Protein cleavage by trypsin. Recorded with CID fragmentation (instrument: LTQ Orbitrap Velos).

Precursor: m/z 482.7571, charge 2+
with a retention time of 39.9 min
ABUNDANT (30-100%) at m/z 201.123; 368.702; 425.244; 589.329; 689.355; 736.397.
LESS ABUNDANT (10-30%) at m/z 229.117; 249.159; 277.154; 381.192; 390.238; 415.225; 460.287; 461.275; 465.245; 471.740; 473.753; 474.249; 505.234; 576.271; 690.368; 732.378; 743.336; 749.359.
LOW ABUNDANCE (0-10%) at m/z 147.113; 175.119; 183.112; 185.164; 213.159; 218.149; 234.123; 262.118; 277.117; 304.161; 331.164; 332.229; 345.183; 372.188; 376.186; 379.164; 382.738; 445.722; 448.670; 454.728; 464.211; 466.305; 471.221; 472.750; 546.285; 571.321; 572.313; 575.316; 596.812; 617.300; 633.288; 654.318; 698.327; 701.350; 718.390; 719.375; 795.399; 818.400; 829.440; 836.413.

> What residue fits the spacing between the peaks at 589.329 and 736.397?
The difference is 147.068, which corresponds to phenylalanine (F), residue mass 147.068.

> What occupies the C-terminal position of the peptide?
The residue is lysine (K).

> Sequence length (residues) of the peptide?
It has 8 residues.

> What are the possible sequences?
DLFEQGKK
Match confidence: 0.99

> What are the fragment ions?
147.11,y1+
201.12,a2+
229.12,b2+
277.12,internal-FE
332.23,y3+
368.70,y6++
376.19,b3+
425.24,y7++
460.29,y4+
473.75,precursor-H2O++
474.25,precursor-NH3++
571.32,y5-H2O+
589.33,y5+
633.29,b5+
718.39,y6-H2O+
719.38,y6-NH3+
736.40,y6+
818.40,b7+

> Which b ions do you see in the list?
b2, b3, b5 and b7.

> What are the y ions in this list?
y1, y3, y4, y5, y6 and y7.

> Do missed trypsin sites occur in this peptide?
1, namely after K7.